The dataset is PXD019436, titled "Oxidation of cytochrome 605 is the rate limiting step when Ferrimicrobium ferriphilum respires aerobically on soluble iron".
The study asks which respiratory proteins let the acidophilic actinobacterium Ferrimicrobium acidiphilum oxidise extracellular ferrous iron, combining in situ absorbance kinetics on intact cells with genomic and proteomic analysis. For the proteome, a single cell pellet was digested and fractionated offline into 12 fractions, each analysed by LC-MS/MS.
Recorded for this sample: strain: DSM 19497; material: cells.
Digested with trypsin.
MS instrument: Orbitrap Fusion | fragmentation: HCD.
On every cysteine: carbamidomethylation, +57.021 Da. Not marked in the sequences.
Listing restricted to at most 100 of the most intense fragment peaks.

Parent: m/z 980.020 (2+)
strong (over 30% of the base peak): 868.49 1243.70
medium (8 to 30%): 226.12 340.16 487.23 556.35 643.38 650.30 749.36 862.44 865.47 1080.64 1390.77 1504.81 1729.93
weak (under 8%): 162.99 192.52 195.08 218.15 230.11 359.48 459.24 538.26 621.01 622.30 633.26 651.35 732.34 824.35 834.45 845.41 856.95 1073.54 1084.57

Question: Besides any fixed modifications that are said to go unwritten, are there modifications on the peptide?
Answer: Nope.

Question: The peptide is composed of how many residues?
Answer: Number of residues: 17.

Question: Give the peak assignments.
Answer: y2+ +AK at 218.15, y5+ +PQI at 556.35, y6+ +S at 643.38, y8+ +PQ at 868.49, y10+ +VL at 1080.64, y11+ +Y at 1243.70, y12+ +F at 1390.77, y13+ +N at 1504.81, y15+ +PQ at 1729.93, y15++ at 865.47, b2+ +TQ at 230.11, y15-NH3++ at 856.95, b9-H2O+ at 1073.54, int. QP at 226.12, int. PQN at 340.16, int. PQNF at 487.23, int. PQNFY at 650.30, int. PQSPQI at 651.35, int. PQNFYV at 749.36

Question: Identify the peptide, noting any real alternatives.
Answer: TQPQNFYVLPQSPQIAK
Estimated confidence: 0.99
Next best: n/a